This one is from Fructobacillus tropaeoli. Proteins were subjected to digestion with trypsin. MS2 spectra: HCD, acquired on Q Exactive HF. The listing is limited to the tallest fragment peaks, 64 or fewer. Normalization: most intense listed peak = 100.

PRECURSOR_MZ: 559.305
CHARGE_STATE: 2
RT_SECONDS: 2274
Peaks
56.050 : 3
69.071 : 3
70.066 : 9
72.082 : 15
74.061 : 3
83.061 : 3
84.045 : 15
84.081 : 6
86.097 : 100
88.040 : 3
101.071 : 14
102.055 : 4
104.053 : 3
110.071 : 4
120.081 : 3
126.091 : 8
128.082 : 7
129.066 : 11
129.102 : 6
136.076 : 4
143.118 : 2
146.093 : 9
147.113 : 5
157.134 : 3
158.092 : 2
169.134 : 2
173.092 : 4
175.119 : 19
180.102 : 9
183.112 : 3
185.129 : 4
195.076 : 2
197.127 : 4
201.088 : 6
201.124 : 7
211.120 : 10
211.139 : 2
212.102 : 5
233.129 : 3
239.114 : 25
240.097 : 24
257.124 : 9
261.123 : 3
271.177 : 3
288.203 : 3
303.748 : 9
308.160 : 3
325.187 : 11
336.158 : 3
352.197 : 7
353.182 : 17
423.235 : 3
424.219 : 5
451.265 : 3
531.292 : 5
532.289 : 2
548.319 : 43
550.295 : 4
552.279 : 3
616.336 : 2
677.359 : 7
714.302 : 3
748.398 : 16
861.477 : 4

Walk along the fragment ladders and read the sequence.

A neutral mass of 1116.595 Da follows from the precursor at m/z 559.305 with charge 2+.

y series | from C-terminus | start H2O + H+ (19.018):
y1 175.119: +156.101 = R
y2 288.203: +113.084 = L/I
y3 451.265: +163.062 = Y
y4 548.319: +97.054 = P
y5 677.359: +129.040 = E
y6 748.398: +71.039 = A
y7 861.477: +113.079 = L/I
Final y -> MH+: 256.13 = possibly Q + Q

The steps fix <gap 256.13>LAEPYLR, where a mass stands for residues that they leave open. I and L are not distinguished.

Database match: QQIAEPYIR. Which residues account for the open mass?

QQ weighs 256.117, for the gap of 256.13.
Its calculated mass is 1116.593 Da, and the precursor gives 1116.595.

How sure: firm
Ions assigned: 86.097 (immonium L/I); 548.319 (y4); 239.114 (b2-H2O); 240.097 (b2-NH3); 175.119 (y1); 353.182 (b3-NH3); 748.398 (y6); 84.045 (immonium E-H2O); 101.071 (a1); 70.066 (immonium P); 257.124 (b2); 677.359 (y5); 352.197 (b3-H2O); 201.088 (int AE); 424.219 (b4-NH3); 531.292 (y4-NH3); 136.076 (immonium Y); 102.055 (immonium E); 861.477 (y7); 550.295 (prec-H2O++); 185.129 (int IA); 173.092 (int AE-CO); 261.123 (int PY); 157.134 (int IA-CO); 552.279 (b5-H2O); 288.203 (y2); 271.177 (y2-NH3); 233.129 (int PY-CO); 423.235 (b4-H2O); 451.265 (y3); 158.092 (y1-NH3)